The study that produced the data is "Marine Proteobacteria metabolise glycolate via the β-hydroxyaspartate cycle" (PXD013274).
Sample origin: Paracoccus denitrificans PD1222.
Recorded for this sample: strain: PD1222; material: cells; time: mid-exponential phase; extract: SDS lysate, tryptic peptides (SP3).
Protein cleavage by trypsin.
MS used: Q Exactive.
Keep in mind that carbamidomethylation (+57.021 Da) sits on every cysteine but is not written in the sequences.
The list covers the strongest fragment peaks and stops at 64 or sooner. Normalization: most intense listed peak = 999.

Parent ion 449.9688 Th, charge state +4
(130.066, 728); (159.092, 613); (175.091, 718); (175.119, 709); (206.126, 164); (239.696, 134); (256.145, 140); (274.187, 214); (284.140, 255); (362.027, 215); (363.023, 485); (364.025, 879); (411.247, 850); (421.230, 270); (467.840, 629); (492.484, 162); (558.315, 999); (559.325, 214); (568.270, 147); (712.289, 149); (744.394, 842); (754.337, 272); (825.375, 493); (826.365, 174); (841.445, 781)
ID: MAGMEHWLPWFHVR [0.90]
Mods: none
Error: +1.2 ppm
Intensity explained: 60%
Bond coverage: 6 of 13
Organism: Paracoccus denitrificans
Observed mass: 1795.846 Da
Residues the ladder does not order: M1-L8
Assigned peaks: immonium W 159.092, a(2) 175.091, y(1) 175.119, y(3)++ 206.126, internal-PW-CO 256.145, y(2) 274.187, internal-PW 284.140, y(3) 411.247, y(6)++ 421.230, y(4) 558.315, internal-PWFH 568.270, y(5) 744.394, y(6) 841.445